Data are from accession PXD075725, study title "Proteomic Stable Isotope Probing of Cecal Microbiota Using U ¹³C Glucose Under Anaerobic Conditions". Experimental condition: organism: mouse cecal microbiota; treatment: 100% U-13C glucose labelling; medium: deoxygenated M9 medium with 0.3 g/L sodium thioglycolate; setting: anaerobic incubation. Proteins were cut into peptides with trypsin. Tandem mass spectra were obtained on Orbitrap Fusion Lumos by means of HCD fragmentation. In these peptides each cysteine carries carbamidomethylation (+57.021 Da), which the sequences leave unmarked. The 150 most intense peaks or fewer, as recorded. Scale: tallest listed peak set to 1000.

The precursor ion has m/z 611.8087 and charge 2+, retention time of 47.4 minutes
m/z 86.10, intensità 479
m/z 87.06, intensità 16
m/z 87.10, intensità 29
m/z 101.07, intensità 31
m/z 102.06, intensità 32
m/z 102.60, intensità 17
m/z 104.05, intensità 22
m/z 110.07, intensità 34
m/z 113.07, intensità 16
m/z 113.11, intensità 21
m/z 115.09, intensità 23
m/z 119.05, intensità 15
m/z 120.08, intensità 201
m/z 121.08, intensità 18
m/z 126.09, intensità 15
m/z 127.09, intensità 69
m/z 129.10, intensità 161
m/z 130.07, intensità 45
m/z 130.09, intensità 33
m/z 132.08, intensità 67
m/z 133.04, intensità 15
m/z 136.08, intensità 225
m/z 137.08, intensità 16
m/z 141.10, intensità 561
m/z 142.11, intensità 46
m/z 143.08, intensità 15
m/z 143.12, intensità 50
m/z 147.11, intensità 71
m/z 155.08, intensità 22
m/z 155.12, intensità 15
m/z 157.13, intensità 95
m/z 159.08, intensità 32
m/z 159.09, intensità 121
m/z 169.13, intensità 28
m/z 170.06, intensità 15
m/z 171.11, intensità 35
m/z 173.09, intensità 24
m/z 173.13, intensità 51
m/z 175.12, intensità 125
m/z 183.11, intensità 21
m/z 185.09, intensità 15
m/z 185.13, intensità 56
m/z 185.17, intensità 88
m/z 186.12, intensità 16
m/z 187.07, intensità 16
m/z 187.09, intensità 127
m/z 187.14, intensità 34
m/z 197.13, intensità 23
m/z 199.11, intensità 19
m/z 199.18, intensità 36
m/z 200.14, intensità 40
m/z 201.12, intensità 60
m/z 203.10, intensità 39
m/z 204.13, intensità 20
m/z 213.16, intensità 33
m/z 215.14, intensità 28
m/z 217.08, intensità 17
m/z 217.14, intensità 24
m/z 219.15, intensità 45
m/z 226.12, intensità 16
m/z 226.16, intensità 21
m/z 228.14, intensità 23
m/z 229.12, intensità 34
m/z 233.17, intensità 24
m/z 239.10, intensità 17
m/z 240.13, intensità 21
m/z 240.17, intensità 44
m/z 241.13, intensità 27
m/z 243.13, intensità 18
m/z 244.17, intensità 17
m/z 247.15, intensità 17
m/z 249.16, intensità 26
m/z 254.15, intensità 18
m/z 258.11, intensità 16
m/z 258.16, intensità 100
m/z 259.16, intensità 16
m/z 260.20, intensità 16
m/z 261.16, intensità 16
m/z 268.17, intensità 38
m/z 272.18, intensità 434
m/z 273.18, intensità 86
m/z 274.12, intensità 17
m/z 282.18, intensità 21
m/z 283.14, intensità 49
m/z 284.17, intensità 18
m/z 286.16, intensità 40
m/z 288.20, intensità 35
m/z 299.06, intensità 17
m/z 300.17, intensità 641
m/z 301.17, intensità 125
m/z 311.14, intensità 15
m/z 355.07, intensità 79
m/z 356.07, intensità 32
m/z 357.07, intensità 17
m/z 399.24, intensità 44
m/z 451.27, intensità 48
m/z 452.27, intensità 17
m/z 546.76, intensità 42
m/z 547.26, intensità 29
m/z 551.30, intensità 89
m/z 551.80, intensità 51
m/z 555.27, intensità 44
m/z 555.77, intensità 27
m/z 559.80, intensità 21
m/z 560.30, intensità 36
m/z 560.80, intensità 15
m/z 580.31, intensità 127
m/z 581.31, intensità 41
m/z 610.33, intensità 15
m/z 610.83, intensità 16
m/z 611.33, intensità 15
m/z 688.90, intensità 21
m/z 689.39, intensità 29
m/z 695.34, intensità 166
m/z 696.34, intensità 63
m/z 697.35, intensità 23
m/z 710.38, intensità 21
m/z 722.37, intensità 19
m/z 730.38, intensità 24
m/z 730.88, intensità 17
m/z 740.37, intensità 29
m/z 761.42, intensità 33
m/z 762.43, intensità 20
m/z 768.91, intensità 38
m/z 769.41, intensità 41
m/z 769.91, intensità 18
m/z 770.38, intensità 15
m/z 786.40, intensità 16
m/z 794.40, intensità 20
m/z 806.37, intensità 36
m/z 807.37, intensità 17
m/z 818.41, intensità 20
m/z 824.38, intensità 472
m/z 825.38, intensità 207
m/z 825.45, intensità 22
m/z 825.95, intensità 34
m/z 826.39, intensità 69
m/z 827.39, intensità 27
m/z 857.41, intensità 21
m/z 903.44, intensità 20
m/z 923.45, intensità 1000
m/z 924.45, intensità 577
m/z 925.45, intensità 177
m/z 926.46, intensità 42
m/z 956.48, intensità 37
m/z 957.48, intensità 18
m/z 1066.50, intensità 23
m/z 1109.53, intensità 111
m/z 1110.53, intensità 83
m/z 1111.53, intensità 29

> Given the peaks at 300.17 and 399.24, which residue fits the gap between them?
For a gap of 99.07, the match is valine (V), with residue mass 99.07.

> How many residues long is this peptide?
9 residues long.

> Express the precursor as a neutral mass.
Subtract 1.00728 from the m/z and multiply the result by 2: 1221.603 Da.

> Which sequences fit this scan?
IWVEDEYIR
ID confidence: very high

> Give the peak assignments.
- y1+, 175.12
- y2+, 288.20
- y3+, 451.27
- y4+, 580.31
- y5+, 695.34
- y6+, 824.38
- y7+, 923.45
- y8+, 1109.53
- y8++, 555.27
- b2+, 300.17
- b3+, 399.24
- y6-H2O+, 806.37
- y8-NH3++, 546.76
- a2+, 272.18
- int VE-CO, 201.12
- int VE, 229.12
- int WV-CO, 258.16
- int WV, 286.16
- imm(L/I), 86.10
- imm(E), 102.06
- imm(Y), 136.08
- imm(W), 159.09
- imm(L/I) isotope, 87.10
- imm(Y) isotope, 137.08
- int WV-CO isotope, 259.16
- a2+ isotope, 273.18
- b2+ isotope, 301.17
- y3+ isotope, 452.27
- y8-NH3++ isotope, 547.26
- y8++ isotope, 555.77
- y4+ isotope, 581.31
- y5+ isotope, 696.34
- y5+ 2nd isotope, 697.35
- y6-H2O+ isotope, 807.37
- y6+ isotope, 825.38
- y6+ 2nd isotope, 826.39
- y6+ 3rd isotope, 827.39
- y7+ isotope, 924.45
- y7+ 2nd isotope, 925.45
- y7+ 3rd isotope, 926.46
- y8+ isotope, 1110.53
- y8+ 2nd isotope, 1111.53

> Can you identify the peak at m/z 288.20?
The peak at m/z 288.20 is the ion y2+, which here means the last 2 residues (IR), charge 1+.

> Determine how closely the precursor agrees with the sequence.
Since the calculated m/z is 611.8088, the error works out to -0.1 ppm.

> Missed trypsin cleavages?
No.